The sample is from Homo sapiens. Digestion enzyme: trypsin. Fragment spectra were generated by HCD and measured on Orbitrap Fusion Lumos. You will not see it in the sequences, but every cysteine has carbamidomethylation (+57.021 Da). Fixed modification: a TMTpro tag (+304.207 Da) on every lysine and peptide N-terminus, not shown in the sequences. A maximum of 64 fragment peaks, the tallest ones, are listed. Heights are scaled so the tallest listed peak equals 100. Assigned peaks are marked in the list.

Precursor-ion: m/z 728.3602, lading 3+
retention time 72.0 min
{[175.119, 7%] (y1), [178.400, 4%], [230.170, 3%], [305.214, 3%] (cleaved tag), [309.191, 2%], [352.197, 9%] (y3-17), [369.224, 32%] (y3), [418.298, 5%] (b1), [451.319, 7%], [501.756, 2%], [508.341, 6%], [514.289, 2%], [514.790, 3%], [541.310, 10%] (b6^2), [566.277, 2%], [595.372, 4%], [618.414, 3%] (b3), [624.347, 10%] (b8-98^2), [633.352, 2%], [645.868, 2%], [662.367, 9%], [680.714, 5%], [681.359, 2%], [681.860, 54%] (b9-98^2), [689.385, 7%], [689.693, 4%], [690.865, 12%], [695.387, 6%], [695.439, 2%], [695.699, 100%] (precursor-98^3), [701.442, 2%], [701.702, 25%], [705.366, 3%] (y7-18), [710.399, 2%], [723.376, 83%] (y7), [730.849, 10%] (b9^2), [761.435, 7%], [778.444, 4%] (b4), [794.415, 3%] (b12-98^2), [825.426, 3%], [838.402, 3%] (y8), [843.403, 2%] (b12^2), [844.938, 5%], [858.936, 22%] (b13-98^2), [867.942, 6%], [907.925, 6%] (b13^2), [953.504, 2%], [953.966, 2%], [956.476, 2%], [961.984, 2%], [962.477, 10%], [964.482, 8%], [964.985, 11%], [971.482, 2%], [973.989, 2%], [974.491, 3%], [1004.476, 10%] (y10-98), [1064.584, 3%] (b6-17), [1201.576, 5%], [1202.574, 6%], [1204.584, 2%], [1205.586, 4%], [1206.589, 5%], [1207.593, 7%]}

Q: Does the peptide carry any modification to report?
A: Yes. To report: phosphorylation on S8.

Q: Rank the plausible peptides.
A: {"LSLCFRPS(+79.97)DPGAEPPR": "very strong, 99%"}

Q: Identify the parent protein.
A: Fasciculation and elongation protein zeta-2 (FEZ2, Q9UHY8), residues 58 to 73.

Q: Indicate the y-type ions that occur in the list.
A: y1, y3, y7 and y8.